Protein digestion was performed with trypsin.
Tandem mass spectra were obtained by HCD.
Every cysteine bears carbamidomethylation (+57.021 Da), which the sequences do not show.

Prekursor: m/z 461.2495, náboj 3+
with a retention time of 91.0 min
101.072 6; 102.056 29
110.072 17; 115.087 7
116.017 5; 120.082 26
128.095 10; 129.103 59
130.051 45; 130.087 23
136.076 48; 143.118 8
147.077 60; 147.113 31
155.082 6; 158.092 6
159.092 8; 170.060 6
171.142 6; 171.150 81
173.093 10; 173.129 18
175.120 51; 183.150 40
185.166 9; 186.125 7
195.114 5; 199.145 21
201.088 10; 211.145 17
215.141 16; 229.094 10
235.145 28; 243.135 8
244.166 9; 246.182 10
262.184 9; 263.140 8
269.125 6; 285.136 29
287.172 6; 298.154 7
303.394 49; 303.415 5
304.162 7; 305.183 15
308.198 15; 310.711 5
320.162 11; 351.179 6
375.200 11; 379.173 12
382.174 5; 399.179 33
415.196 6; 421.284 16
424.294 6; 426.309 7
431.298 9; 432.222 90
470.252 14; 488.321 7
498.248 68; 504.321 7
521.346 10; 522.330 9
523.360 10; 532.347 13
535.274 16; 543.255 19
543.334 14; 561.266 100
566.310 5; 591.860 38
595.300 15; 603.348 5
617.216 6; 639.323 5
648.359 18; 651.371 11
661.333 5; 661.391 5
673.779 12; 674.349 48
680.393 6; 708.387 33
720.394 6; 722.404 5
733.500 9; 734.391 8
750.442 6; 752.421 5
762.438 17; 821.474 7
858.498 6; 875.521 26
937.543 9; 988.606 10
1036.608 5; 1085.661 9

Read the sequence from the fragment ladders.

Precursor m/z 461.2495 at 3+ works out to 1380.727 Da neutral mass.

The y ions, taken from the C-terminus, build up from water plus a proton (19.018):
y1 175.120: +156.102 = R
y2 304.162: +129.042 = E
y3 375.200: +71.038 = A
y4 432.222: +57.022 = G
y5 561.266: +129.044 = E
y6 674.349: +113.083 = L/I
Whole peptide (MH+) minus the last y ion: 707.38 = unidentified residues

b series, reading in from the N-terminus, initial value a proton (1.007):
b2 285.136: +284.129 = perhaps F + H (order unknown)
b3 399.179: +114.043 = N
b4 498.248: +99.069 = V
b5 595.300: +97.052 = P
b6 708.387: +113.087 = L/I
b7 821.474: +113.087 = L/I

These steps get as far as (284.129 Da)NVPLLEGAER, leaving the gaps open. L is written for L/I.

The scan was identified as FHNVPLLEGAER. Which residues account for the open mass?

FH accounts for the 284.129 gap (calc. 284.127).
Whole peptide: calculated 1380.715 Da, measured 1380.727.

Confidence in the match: 0.99
Interpreted peaks: 561.27 = y5, 432.22 = y4, 498.25 = b4, 175.12 = y1, 674.35 = y6, 399.18 = b3, 708.39 = b6, 102.06 = immonium E, 285.14 = b2, 120.08 = immonium F, 543.26 = y5-H2O, 110.07 = immonium H, 595.30 = b5, 470.25 = a4, 375.20 = y3, 821.47 = b7, 298.15 = b5^2, 304.16 = y2, 415.20 = y4-NH3, 680.39 = a6, 351.18 = int HNV, 158.09 = y1-NH3
Likely interfering peptide: VVPPILTETGKVK (3+, m/z 460.96): 147.11 = y1, 199.15 = b2, 246.18 = y2, 431.30 = y4, 532.35 = y5, 661.39 = y6, 762.44 = y7, 875.52 = y8, 988.61 = y9, 1085.66 = y10